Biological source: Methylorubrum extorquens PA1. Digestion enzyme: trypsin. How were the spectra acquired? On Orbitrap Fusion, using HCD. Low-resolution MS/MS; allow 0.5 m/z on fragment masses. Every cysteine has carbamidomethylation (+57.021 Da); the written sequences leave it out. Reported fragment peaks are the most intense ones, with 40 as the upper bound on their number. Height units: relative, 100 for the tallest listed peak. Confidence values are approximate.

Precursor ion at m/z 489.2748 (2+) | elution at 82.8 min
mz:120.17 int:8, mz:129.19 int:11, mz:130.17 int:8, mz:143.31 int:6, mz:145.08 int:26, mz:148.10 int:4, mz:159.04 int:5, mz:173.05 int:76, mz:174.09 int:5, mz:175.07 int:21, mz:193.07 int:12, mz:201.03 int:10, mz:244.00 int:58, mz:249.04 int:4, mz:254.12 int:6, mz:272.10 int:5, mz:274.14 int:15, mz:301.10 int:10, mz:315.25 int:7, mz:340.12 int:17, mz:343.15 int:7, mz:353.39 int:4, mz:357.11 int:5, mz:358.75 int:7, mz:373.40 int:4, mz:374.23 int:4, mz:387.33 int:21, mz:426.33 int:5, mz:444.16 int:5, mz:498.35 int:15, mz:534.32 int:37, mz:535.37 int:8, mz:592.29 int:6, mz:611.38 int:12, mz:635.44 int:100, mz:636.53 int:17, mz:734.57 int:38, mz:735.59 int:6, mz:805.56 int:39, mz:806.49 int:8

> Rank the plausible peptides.
(carb)-EAVTFLVR (prob. 90%)

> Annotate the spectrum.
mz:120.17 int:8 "F immonium", mz:129.19 int:11 "unknown", mz:130.17 int:8 "unknown", mz:143.31 int:6 "unknown", mz:145.08 int:26 "a1+", mz:148.10 int:4 "unknown", mz:159.04 int:5 "unknown", mz:173.05 int:76 "b1+", mz:174.09 int:5 "unknown", mz:175.07 int:21 "y1+", mz:193.07 int:12 "unknown", mz:201.03 int:10 "unknown", mz:244.00 int:58 "b2+", mz:249.04 int:4 "unknown", mz:254.12 int:6 "unknown", mz:272.10 int:5 "unknown", mz:274.14 int:15 "y2+", mz:301.10 int:10 "unknown", mz:315.25 int:7 "a3+", mz:340.12 int:17 "unknown", mz:343.15 int:7 "b3+", mz:353.39 int:4 "unknown", mz:357.11 int:5 "unknown", mz:358.75 int:7 "unknown", mz:373.40 int:4 "unknown", mz:374.23 int:4 "unknown", mz:387.33 int:21 "y3+", mz:426.33 int:5 "b4-H2O+", mz:444.16 int:5 "b4+", mz:498.35 int:15 "unknown", mz:534.32 int:37 "y4+", mz:535.37 int:8 "y4+ 13C", mz:592.29 int:6 "unknown", mz:611.38 int:12 "unknown", mz:635.44 int:100 "y5+", mz:636.53 int:17 "y5+ 13C", mz:734.57 int:38 "y6+", mz:735.59 int:6 "y6+ 13C", mz:805.56 int:39 "y7+", mz:806.49 int:8 "y7+ 13C"